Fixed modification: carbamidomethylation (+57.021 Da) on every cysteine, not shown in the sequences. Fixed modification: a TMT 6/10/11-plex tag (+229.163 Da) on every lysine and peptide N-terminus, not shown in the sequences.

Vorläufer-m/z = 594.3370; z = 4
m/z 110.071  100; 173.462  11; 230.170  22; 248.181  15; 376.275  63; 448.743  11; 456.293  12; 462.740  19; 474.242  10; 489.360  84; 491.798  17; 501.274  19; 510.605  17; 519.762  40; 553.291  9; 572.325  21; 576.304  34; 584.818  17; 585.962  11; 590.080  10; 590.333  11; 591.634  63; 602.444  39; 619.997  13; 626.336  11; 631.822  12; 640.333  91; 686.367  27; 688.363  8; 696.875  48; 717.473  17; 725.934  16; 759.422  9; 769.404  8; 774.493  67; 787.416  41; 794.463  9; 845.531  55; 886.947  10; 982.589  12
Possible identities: {"VNENTHNLQIHAGDILK": "very strong"}
Modifications: only the fixed ones
Formula: C98[13C]8H174N28[15N]2O31
Species: Homo sapiens
Precursor neutral mass: 2373.319 Da
Residues whose order the peaks leave open: V1-E3
Identified fragments: 376.28 y1; 489.36 y2; 602.44 y3; 717.47 y4; 774.49 y5; 845.53 y6; 982.59 y7; 491.80 y7^2; 725.93 y11^2; 794.46 y12^2; 572.33 b3; 686.37 b4; 787.42 b5; 462.74 b6^2; 519.76 b7^2; 576.30 b8^2; 640.33 b9^2; 696.88 b10^2; 510.61 b11^3; 553.29 b13^3; 886.95 b14^2; 591.63 b14^3; 769.40 b5-H2O; 631.82 b9-NH3^2; 688.36 b10-NH3^2; 759.42 a5; 590.08 parent-NH3^4; 110.07 immonium H; 230.17 cleaved tag; 590.33 parent-NH3^4 13C

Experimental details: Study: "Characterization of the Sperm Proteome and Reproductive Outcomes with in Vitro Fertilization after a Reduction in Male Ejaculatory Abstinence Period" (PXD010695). Organism(s): Homo sapiens. The sample: material: sperm from semen; clinical group: normal. Digestion of the proteins employed trypsin. For these measurements the instrument was Orbitrap Fusion and fragmentation was done by HCD.